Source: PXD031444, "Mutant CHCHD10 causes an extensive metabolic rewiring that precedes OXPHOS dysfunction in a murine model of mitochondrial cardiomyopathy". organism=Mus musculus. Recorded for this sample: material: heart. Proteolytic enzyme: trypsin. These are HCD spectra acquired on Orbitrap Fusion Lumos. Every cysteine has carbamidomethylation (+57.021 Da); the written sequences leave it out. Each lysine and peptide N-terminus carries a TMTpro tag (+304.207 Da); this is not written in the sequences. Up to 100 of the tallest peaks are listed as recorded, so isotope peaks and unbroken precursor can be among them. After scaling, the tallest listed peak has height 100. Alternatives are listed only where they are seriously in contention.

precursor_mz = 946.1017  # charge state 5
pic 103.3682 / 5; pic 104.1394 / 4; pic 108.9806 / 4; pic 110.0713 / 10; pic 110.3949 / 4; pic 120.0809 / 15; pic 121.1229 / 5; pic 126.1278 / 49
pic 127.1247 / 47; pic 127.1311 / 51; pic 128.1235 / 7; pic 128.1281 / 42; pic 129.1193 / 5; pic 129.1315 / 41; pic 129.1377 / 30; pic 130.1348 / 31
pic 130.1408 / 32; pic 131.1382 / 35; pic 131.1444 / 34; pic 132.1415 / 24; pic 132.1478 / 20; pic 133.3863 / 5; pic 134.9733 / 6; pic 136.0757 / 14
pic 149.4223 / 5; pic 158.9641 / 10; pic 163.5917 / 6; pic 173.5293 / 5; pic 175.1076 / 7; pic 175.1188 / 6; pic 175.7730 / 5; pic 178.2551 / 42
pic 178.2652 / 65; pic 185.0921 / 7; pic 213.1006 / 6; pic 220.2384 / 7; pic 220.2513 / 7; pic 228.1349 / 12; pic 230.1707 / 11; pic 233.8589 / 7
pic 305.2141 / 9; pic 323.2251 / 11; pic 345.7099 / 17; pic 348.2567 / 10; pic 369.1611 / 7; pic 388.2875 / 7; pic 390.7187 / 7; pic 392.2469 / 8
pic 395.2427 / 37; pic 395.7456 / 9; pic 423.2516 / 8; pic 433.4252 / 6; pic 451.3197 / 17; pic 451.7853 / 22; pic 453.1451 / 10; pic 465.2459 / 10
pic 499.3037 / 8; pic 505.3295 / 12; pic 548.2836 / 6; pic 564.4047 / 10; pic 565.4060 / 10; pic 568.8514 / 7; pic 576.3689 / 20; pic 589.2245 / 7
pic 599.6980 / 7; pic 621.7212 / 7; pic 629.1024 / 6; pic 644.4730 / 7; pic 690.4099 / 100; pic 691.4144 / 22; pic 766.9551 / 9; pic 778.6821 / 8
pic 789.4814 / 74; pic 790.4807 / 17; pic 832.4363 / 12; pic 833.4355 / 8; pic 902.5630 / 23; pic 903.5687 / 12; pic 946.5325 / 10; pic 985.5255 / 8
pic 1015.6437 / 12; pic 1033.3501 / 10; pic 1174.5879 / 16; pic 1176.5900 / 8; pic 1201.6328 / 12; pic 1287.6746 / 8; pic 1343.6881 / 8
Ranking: {"SLANVILGGYGTTSTAGGKPMEISGTHTEINLDNAVEMIR": "good"}
PTMs: only the fixed ones
Formula: C191[13C]14H339N51[15N]4O67S2
Error: +2.5 ppm
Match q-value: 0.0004
From protein: NAD(P) transhydrogenase, mitochondrial (Nnt, Q61941)
Taxon: Mus musculus
Order not fixed by the main ion series: G8-E29, N31-D33, N34-V36, E37-I39
Peak assignments:
110.07,immonium H
126.13,reporter
127.12,reporter
127.13,reporter
128.12,reporter
128.13,reporter
129.13,reporter
129.14,reporter
130.13,reporter
130.14,reporter
131.14,reporter
131.14,reporter
132.14,reporter
132.15,reporter
136.08,immonium Y
175.12,y1
228.13,internal LGG
305.21,intact tag
392.25,b1
505.33,b2
548.28,y4
576.37,b3
690.41,b4
691.41,b4 M+1
789.48,b5
790.48,b5 M+1
832.44,y7
833.44,y7 M+1
902.56,b6
903.57,b6 M+1
1015.64,b7
1174.59,y10
1287.67,y11